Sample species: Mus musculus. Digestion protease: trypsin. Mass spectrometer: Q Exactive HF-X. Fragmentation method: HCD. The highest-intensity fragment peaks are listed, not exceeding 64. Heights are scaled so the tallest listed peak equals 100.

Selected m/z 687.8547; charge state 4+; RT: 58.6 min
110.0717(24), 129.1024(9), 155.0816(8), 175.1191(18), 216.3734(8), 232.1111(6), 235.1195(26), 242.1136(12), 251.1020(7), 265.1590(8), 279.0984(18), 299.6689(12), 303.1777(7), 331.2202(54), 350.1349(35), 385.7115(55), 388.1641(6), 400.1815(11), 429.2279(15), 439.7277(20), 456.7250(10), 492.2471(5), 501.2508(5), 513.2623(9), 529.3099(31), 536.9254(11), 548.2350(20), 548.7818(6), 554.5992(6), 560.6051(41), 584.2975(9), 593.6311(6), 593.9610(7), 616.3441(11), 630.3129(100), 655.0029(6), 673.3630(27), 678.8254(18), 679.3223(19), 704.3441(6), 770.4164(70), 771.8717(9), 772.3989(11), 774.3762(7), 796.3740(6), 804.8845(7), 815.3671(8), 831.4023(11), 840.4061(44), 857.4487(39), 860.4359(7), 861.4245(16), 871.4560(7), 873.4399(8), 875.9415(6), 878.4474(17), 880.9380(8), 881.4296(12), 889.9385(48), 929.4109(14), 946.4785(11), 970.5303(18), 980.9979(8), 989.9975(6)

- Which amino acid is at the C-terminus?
  Arginine (R).

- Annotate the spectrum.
  y1 +R	175.1191
y5	529.3099
y5++	265.1590
y6 +S	616.3441
y7 +G	673.3630
y8 +P	770.4164
y8++	385.7115
y9 +S	857.4487
y9++	429.2279
y10 +I	970.5303
b2 +HP	235.1195
b8++	400.1815
b9++ +L	456.7250
b10++ +A	492.2471
b14++	704.3441
b16++ +SN	804.8845
b16+++	536.9254
b17++ +A	840.4061
b17+++	560.6051
b18++ +V	889.9385
b18+++	593.6311
b19++ +I	946.4785
b20++ +S	989.9975
y6-H2O++	299.6689
b16-NH3++	796.3740
b17-H2O++	831.4023
b18-H2O++	880.9380
b18-NH3++	881.4296
b20-H2O++	980.9979
internal-PG	155.0816
internal-SPG	242.1136
immonium H	110.0717
b18+++ isotope	593.9610

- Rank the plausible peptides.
  HPGAHQGNLASSLHSNAVISPGSPSLGR
Probability: 0.99